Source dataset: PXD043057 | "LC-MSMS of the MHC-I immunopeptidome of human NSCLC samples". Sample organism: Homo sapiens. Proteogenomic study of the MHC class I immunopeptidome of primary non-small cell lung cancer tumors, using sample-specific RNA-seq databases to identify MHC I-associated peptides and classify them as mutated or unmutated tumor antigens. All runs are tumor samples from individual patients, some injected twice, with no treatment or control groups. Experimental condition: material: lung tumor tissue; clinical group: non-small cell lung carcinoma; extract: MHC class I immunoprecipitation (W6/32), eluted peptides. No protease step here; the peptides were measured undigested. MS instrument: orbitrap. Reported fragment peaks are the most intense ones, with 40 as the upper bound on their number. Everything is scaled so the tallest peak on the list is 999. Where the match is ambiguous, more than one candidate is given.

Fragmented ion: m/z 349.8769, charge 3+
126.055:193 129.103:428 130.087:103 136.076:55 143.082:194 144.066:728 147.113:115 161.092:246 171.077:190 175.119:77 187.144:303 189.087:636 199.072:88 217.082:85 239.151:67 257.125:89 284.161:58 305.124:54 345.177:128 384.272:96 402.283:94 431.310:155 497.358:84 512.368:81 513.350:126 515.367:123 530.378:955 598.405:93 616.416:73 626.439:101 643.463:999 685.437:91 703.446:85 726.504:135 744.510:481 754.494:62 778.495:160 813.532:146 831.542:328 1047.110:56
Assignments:
147.11  y1 +K
431.31  y3 +RK
530.38  y4 +V
643.46  y5 +I
744.51  y6 +T
831.54  y7 +S
217.08  b2 +DT
129.10  y1-H2O
130.09  y1-NH3
512.37  y4-H2O
513.35  y4-NH3
626.44  y5-NH3
726.50  y6-H2O
813.53  y7-H2O
199.07  b2-H2O
189.09  a2
384.27  internal-VRK
497.36  internal-IVRK
Plausible peptides:
* DTSTIVRKK (firm, 99%)
Elemental formula: C44H82N14O15
Bonds covered: 6 of 8
Species: Homo sapiens
Measured neutral mass: 1046.609 Da
Order not shown by the fragments: D1-T2, R7-K8